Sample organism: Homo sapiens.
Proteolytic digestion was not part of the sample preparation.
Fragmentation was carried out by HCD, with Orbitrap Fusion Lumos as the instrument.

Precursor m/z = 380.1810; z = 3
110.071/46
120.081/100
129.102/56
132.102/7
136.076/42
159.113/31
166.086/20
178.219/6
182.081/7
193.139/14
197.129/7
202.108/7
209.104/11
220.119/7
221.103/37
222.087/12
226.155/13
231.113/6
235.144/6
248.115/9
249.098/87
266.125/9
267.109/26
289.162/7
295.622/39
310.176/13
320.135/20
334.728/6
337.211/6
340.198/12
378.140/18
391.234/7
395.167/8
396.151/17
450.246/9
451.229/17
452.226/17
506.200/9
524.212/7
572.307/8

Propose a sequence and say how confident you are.
EHEQFQHAI [0.99]

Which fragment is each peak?
110.07 → H immonium
120.08 → F immonium
132.10 → y1+
209.10 → internal HA
249.10 → b2-H2O+
266.13 → internal QH
267.11 → b2+
340.20 → y3+
378.14 → b3-H2O+
395.17 → internal HEQ
396.15 → b3+
450.25 → y4-H2O+
451.23 → y4-NH3+
506.20 → b4-H2O+
524.21 → b4+

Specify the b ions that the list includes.
b2, b3 and b4.

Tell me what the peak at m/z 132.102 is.
What appears at m/z 132.102 is y1+, namely the last residue (I), charge 1+.

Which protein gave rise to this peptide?
Triple functional domain protein (TRIO, O75962), residues 949 to 957.